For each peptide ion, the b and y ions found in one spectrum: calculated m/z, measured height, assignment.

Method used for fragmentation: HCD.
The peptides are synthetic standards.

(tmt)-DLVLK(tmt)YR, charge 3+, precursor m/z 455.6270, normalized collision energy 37
175.119  61 = y1 | 338.182  7 = y2 | 345.197  39 = b1 | 404.766  7 = y4^2+ | 454.300  7 = y5^2+ | 458.281  39 = b2 | 510.842  65 = y6^2+ | 514.349  100 = b5^2+
557.350  40 = b3 | 670.434  10 = b4 | 808.524  5 = y4

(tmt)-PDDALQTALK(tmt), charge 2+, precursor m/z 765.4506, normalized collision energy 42
327.223  1 = b1 | 376.276  62 = y1 | 442.250  49 = b2 | 489.360  24 = y2 | 557.277  100 = b3 | 560.397  17 = y3 | 628.314  36 = b4 | 661.445  16 = y4
741.398  21 = b5 | 789.503  7 = y5 | 869.457  16 = b6 | 902.587  4 = y6 | 970.504  8 = b7 | 973.624  5 = y7 | 1041.541  5 = b8 | 1088.651  2 = y8
1154.625  2 = b9

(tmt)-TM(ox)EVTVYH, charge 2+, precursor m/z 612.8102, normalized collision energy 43
156.077  100 = y1 | 319.140  16 = y2 | 331.218  9 = b1 | 418.208  1 = y3 | 478.253  7 = b2 | 607.296  24 = b3 | 706.364  15 = b4 | 807.412  19 = b5
906.480  2 = b6

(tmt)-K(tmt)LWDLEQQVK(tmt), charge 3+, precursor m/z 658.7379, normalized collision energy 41
294.218  14 = b1^2+ | 350.760  12 = b2^2+ | 376.276  39 = y1 | 443.799  8 = b3^2+ | 475.344  23 = y2 | 501.313  100 = b4^2+ | 557.855  10 = b5^2+ | 587.428  12 = b1
603.403  12 = y3 | 622.376  17 = b6^2+ | 686.405  9 = b7^2+ | 700.512  5 = b2 | 731.461  9 = y4 | 750.435  3 = b8^2+ | 860.504  5 = y5 | 886.591  2 = b3
973.588  5 = y6 | 1001.618  16 = b4 | 1088.615  4 = y7 | 1114.703  2 = b5 | 1243.745  4 = b6 | 1274.694  2 = y8 | 1371.804  2 = b7 | 1387.778  1 = y9

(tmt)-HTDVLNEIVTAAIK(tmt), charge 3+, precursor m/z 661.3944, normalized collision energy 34
292.156  1 = b3^2+ | 341.690  4 = b4^2+ | 376.276  26 = y1 | 398.232  4 = b5^2+ | 455.253  19 = b6^2+ | 489.360  26 = y2 | 519.775  100 = b7^2+ | 560.397  29 = y3
576.317  21 = b8^2+ | 583.304  3 = b3 | 625.851  5 = b9^2+ | 631.434  14 = y4 | 676.375  3 = b10^2+ | 682.372  6 = b4 | 732.482  19 = y5 | 795.456  7 = b5
831.550  9 = y6 | 909.499  2 = b6 | 1038.542  7 = b7 | 1151.626  3 = b8

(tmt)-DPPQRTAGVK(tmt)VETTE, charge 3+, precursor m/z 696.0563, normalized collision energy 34
148.060  2 = y1 | 249.108  4 = y2 | 345.197  100 = b1 | 412.235  3 = b5^2+ | 442.250  4 = b2 | 667.361  2 = b4 | 822.960  2 = y13^2+ | 823.462  1 = b5
871.486  47 = y14^2+

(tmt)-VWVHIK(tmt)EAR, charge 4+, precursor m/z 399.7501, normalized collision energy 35
175.119  25 = y1 | 246.156  51 = y2 | 328.205  15 = y6^3+ | 329.239  87 = b1 | 366.732  40 = y4^2+ | 375.199  7 = y3 | 376.226  8 = b4^2+ | 407.934  2 = b6^3+
423.274  78 = y5^2+ | 450.948  1 = b7^3+ | 491.803  57 = y6^2+ | 515.318  100 = b2 | 541.338  8 = y7^2+ | 614.386  51 = b3 | 634.377  5 = y8^2+ | 732.457  3 = y4
751.445  4 = b4 | 845.541  2 = y5

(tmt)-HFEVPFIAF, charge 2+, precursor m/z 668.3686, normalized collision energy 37
166.086  16 = y1 | 237.123  8 = y2 | 367.229  14 = b1 | 371.708  27 = b4^2+ | 420.234  16 = b5^2+ | 493.768  1 = b6^2+ | 514.298  9 = b2 | 643.340  62 = b3
742.409  100 = b4 | 839.461  5 = b5 | 986.530  29 = b6 | 1099.614  1 = b7

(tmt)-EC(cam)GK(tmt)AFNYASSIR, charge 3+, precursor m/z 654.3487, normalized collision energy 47
175.119  100 = y1 | 288.203  12 = y2 | 359.213  36 = b1 | 375.235  7 = y3 | 462.267  9 = y4 | 467.265  24 = b4^2+ | 502.784  28 = b5^2+ | 519.243  14 = b2
533.304  12 = y5 | 633.339  35 = b7^2+ | 696.367  5 = y6 | 714.871  6 = b8^2+ | 810.410  7 = y7 | 957.479  4 = y8 | 1028.516  5 = y9

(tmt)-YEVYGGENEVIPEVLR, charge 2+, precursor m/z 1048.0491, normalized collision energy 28
175.119  29 = y1 | 288.203  6 = y2 | 387.271  24 = y3 | 393.234  31 = b1 | 522.276  71 = b2 | 613.367  100 = y5 | 621.345  70 = b3 | 726.451  22 = y6
784.408  45 = b4 | 825.519  17 = y7 | 841.429  17 = b5 | 898.451  7 = b6 | 954.562  6 = y8 | 1027.493  21 = b7 | 1068.605  19 = y9 | 1141.536  4 = b8
1197.647  4 = y10 | 1254.669  10 = y11 | 1270.579  13 = b9 | 1311.690  27 = y12 | 1369.647  17 = b10 | 1474.754  23 = y13 | 1482.731  28 = b11 | 1573.822  9 = y14
1702.865  6 = y15

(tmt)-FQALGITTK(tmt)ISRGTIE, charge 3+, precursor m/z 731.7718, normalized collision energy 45
148.060  11 = y1 | 261.145  10 = y2 | 377.239  82 = b1 | 419.214  3 = y4 | 505.297  100 = b2 | 566.848  3 = y8^2+ | 575.315  11 = y5 | 576.334  91 = b3
617.372  4 = y9^2+ | 662.347  14 = y6 | 667.896  6 = y10^2+ | 689.418  35 = b4 | 709.942  12 = b9^2+ | 724.438  2 = y11^2+ | 746.440  71 = b5 | 752.948  5 = y12^2+
766.484  2 = b10^2+ | 775.431  9 = y7 | 809.490  6 = y13^2+ | 810.000  5 = b11^2+ | 845.009  5 = y14^2+ | 859.524  14 = b6 | 909.038  3 = y15^2+ | 916.562  2 = b13^2+
960.572  7 = b7 | 1061.619  3 = b8 | 1132.689  3 = y8 | 1233.736  5 = y9 | 1334.784  7 = y10 | 1447.868  3 = y11 | 1504.890  6 = y12